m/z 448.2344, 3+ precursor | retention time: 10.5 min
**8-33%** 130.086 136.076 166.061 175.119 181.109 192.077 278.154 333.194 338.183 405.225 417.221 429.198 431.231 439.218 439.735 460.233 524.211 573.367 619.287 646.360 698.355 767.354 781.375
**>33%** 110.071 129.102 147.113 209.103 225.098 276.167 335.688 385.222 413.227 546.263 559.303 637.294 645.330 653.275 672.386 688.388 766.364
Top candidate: HIKDGFVENQR (probable)
Mods: none
Error: +1.8 ppm
Explained intensity: 14%
Bond coverage: 4 of 10
Observed mass: 1341.681 Da
Labelled peaks:
| m/z | ion |
|---|---|
| 175.12 | y1 |
| 417.22 | y3 |
| 546.26 | y4 |
| 645.33 | y5 |
| 698.36 | b6 |
| 110.07 | imm(H) |

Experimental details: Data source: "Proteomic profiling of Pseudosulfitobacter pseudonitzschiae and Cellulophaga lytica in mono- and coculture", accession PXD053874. The study's record names Cellulophaga lytica and Pseudosulfitobacter pseudonitzschiae. Recorded for this sample: material: cells from agar colonies; medium: RMAR agar (1.2% agar). Proteins were digested with trypsin. The peptide ions were fragmented by HCD; the mass spectrometer was Orbitrap Exploris 480.